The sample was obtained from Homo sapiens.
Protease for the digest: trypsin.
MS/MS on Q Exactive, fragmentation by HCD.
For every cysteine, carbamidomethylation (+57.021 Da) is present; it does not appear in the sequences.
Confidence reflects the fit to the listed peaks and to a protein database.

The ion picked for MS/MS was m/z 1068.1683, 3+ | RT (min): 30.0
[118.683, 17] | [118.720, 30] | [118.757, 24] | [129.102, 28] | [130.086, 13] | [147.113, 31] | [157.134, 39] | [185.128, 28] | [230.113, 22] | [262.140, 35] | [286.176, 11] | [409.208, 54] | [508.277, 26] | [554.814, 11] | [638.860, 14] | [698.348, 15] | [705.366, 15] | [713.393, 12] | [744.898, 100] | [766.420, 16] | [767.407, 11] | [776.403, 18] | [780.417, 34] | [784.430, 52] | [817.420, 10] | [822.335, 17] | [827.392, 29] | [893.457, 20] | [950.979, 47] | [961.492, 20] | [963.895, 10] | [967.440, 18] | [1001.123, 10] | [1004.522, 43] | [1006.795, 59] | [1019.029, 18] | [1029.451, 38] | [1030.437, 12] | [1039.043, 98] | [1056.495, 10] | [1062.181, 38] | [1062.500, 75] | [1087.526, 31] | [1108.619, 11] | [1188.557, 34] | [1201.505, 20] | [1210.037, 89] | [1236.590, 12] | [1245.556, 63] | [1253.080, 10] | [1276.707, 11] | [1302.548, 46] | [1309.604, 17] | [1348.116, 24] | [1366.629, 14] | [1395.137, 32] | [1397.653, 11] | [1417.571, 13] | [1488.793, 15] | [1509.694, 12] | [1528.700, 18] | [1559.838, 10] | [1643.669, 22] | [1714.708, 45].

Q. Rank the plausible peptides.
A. AITQGNKAPARPAPDAPEDTGDSDEW(kyn)VFDK
Conf.: 90%
Could also be: none

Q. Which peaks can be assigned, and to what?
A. [(129.10, "y1-H2O"), (130.09, "y1-NH3"), (147.11, "y1"), (157.13, "a2"), (185.13, "b2"), (230.11, "int TQ"), (262.14, "y2"), (286.18, "b3"), (409.21, "y3"), (508.28, "y4"), (554.81, "b11^2"), (638.86, "b13^2"), (698.35, "y5"), (713.39, "b7"), (744.90, "b15^2"), (766.42, "b8-H2O"), (767.41, "b8-NH3"), (780.42, "b16^2"), (784.43, "b8"), (822.34, "y14^2"), (827.39, "y6"), (893.46, "b18^2"), (950.98, "b19^2"), (963.90, "y17^2"), (1006.80, "y28^3"), (1029.45, "y8"), (1062.50, "parent-NH3^3"), (1087.53, "b22^2"), (1108.62, "b11"), (1188.56, "b24^2"), (1201.51, "y10"), (1210.04, "y22^2"), (1245.56, "y23^2"), (1253.08, "b25^2"), (1276.71, "b13"), (1302.55, "y11"), (1309.60, "y24^2"), (1348.12, "b26^2"), (1366.63, "y25^2"), (1395.14, "y26^2"), (1397.65, "b27^2"), (1417.57, "y12"), (1488.79, "b15"), (1509.69, "y28^2"), (1528.70, "b29^2"), (1559.84, "b16"), (1643.67, "y14"), (1714.71, "y15")]